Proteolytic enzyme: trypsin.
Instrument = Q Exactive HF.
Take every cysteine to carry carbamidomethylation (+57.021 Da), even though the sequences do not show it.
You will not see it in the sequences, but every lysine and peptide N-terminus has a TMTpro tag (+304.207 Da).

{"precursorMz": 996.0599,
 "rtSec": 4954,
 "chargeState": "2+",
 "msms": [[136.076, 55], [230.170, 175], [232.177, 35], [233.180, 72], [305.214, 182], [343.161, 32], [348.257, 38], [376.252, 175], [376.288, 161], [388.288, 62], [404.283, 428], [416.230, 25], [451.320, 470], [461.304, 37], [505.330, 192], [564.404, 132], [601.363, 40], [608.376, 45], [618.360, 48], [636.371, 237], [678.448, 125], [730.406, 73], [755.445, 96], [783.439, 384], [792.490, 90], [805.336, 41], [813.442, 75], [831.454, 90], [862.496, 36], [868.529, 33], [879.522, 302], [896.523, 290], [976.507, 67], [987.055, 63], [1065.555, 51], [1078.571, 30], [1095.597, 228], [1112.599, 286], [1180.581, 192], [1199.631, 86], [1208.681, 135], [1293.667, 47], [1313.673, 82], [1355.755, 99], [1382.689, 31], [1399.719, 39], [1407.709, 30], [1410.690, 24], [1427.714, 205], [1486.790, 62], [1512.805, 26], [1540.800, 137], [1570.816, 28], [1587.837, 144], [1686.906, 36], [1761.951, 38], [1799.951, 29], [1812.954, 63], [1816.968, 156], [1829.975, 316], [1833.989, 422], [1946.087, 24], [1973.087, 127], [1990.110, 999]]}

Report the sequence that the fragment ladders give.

The precursor is at m/z 996.0599, its charge is 2+, and its neutral mass is 1990.105 Da.

y ions: C-terminus first, starting mass water plus a proton (19.018):
y1 451.320: +432.302 = K(+304.21)
y2 564.404: +113.084 = L/I
y3 678.448: +114.044 = N
y4 792.490: +114.042 = N
y5 879.522: +87.032 = S
y7 1095.597: +216.075 = a gap consistent with D + T, or E + S
y8 1208.681: +113.084 = L/I
y9 1355.755: +147.074 = F
y10 1486.790: +131.035 = M
y11 1587.837: +101.047 = T
Subtracting the last y ion from MH+: 403.28 = V with the terminal +304.21

With a proton (1.007) as the starting point, the b ladder from the N-terminus reads:
b1 404.283: +403.276 = V with the terminal +304.21
b2 505.330: +101.047 = T
b3 636.371: +131.041 = M
b4 783.439: +147.068 = F
b5 896.523: +113.084 = L/I
b7 1112.599: +216.076 = a gap consistent with D + T, or E + S
b8 1199.631: +87.032 = S
b9 1313.673: +114.042 = N
b10 1427.714: +114.041 = N
b11 1540.800: +113.086 = L/I
Taking water and the last b ion from MH+ leaves 432.30 = K(+304.21)

Sequence with mass gaps: VTMFL<gap 216.076>SNNLK. L = Leu or Ile.

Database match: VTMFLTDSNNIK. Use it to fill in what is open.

- TD: calculated 216.075, observed 216.076
Calculated mass 1990.105 Da; observed 1990.105 Da.

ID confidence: 0.99
Fragment matches:
mz,ion
305.214,tag ion
376.288,a1
404.283,b1
451.320,y1
505.330,b2
564.404,y2
608.376,a3
618.360,b3-H2O
636.371,b3
678.448,y3
755.445,a4
783.439,b4
792.490,y4
862.496,y5-NH3
868.529,a5
879.522,y5
896.523,b5
987.055,precursor-H2O^2
1078.571,y7-NH3
1095.597,y7
1112.599,b7
1199.631,b8
1208.681,y8
1313.673,b9
1355.755,y9
1399.719,a10
1410.690,b10-NH3
1427.714,b10
1486.790,y10
1512.805,a11
1540.800,b11
1570.816,y11-NH3
1587.837,y11